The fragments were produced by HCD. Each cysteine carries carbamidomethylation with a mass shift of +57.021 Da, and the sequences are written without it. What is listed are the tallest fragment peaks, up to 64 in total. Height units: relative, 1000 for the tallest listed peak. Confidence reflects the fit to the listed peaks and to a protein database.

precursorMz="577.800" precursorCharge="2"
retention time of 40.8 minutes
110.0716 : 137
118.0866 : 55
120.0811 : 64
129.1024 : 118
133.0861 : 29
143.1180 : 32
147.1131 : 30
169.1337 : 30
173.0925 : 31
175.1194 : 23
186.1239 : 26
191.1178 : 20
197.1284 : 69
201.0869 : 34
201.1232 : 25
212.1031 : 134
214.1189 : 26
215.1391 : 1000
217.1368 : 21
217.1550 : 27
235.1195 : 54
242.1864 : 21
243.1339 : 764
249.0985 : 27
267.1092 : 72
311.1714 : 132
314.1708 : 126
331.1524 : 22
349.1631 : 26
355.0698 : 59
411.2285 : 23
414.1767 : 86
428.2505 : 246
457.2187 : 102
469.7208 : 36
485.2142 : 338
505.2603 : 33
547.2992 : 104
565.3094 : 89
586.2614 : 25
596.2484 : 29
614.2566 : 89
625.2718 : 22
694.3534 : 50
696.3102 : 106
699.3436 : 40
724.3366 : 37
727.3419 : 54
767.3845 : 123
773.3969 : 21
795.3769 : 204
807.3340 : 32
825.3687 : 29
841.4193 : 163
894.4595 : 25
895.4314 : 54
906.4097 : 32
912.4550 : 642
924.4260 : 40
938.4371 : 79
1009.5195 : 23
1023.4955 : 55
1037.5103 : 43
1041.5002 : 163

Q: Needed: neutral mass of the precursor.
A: By the relation M = (m/z − 1.00728) × 2, M is 1153.585 Da.

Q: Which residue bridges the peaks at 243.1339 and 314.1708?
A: Delta = 71.0369; match: alanine (A) (residue mass 71.0371).

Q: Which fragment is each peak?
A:
118.09: y1 +V
217.16: y2 +V
428.25: y4 +PN
565.31: y5 +H
694.35: y6 +E
841.42: y7 +F
912.46: y8 +A
1041.50: y9 +E
243.13: b2 +LE
314.17: b3 +A
727.34: b6 +FEH
938.44: b8 +PN
469.72: b8++
1037.51: b9 +V
411.23: y4-NH3
895.43: y8-NH3
1023.50: y9-H2O
215.14: a2
699.34: a6
173.09: int EA-CO
186.12: int NV-CO
201.09: int EA
212.10: int PN
214.12: int NV
235.12: int HP
249.10: int EH-H2O
267.11: int EH
311.17: int PNV
349.16: int HPN
414.18: int FEH
485.21: int AFEH
110.07: immonium H
120.08: immonium F

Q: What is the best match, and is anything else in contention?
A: LEAFEHPNVV
ID confidence: 0.90
Runners-up: none

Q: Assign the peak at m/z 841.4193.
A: That's y7 at m/z 841.4193, in other words the last 7 residues (FEHPNVV), charge 1+.